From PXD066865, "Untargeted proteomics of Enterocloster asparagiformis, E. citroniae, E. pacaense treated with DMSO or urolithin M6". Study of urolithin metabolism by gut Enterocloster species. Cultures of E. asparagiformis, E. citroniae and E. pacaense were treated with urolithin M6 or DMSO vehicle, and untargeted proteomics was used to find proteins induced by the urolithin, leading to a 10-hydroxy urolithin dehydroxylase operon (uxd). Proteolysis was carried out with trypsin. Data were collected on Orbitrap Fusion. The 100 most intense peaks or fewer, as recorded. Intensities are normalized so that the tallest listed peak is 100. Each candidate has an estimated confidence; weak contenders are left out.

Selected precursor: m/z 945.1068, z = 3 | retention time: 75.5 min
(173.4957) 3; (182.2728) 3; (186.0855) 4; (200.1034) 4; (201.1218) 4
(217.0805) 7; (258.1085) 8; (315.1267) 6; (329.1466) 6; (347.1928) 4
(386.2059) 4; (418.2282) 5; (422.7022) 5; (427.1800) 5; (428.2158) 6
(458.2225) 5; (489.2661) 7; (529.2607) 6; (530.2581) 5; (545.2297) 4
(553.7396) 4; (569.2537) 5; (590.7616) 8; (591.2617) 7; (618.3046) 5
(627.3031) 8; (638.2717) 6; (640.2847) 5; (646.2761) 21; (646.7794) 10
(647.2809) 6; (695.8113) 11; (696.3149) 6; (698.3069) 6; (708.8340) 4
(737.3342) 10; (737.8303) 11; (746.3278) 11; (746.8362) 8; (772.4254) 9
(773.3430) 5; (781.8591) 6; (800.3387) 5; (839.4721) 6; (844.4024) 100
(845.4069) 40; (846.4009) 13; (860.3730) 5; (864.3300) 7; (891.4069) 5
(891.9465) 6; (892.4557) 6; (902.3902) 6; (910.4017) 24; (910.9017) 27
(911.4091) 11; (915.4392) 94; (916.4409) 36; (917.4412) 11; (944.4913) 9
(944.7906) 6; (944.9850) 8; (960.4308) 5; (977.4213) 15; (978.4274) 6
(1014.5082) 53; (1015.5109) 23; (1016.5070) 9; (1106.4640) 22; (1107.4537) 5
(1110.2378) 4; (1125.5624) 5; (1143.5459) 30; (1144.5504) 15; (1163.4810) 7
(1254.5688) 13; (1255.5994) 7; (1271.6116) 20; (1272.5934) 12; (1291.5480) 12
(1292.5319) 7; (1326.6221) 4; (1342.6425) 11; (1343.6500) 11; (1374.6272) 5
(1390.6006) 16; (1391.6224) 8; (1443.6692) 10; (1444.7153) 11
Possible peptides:
1. SEEM(ox)NKELEGQVTAQEVAPEEAAAEK (confidence 0.99)
Formula: C116H189N31O49S; Theoretical neutral mass: 2832.2971 Da; Mass error: +0.5 ppm; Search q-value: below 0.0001; Source protein: S1 RNA-binding domain-containing protein (ABID13_001865, A0A3E2VE16); Protein's organism: Enterocloster citroniae; Stretches of unproven order: S1-E2, E3-E7, P19-E20, A24-K26
Fragment matches: 844.4024 (y8), 915.4392 (y9), 1014.5082 (y10), 845.4069 (y8 isotope), 916.4409 (y9 isotope), 1143.5459 (y11), 910.9017 (b16++ isotope), 910.4017 (b16++), 1015.5109 (y10 isotope), 1106.4640 (b9), 646.2761 (b11++), 1271.6116 (y12), 1390.6006 (b12), 1144.5504 (y11 isotope), 977.4213 (b8), 1254.5688 (y12-NH3), 1291.5480 (b11), 1342.6425 (y13), 1343.6500 (y13 isotope), 737.8303 (b13-NH3++), 911.4091 (b16++ 2nd isotope), 746.3278 (b13++), 917.4412 (y9 2nd isotope), 695.8113 (b12++), 646.7794 (b11++ isotope), 1443.6692 (y14), 737.3342 (b13-H2O++), 1016.5070 (y10 2nd isotope), 258.1085 (int QE), 746.8362 (b13++ isotope), 627.3031 (y12-H2O++), 864.3300 (b7), 1163.4810 (b10), 217.0805 (b2), 489.2661 (y5), 329.1466 (int AQE), 781.8591 (b14++), 428.2158 (int LEGQ), 978.4274 (b8 isotope), 315.1267 (int EGQ), 647.2809 (b11++ 2nd isotope), 696.3149 (b12++ isotope), 569.2537 (int PEEAAA), 773.3430 (b14-NH3++), 418.2282 (y4), 800.3387 (b7-CH4SO), 618.3046 (y6), 422.7022 (y8++), 458.2225 (y9++), 427.1800 (int APEE), 545.2297 (b9-NH3++), 347.1928 (y3), 200.1034 (int AQ), 553.7396 (b9++), 186.0855 (int GQ), 201.1218 (int VT)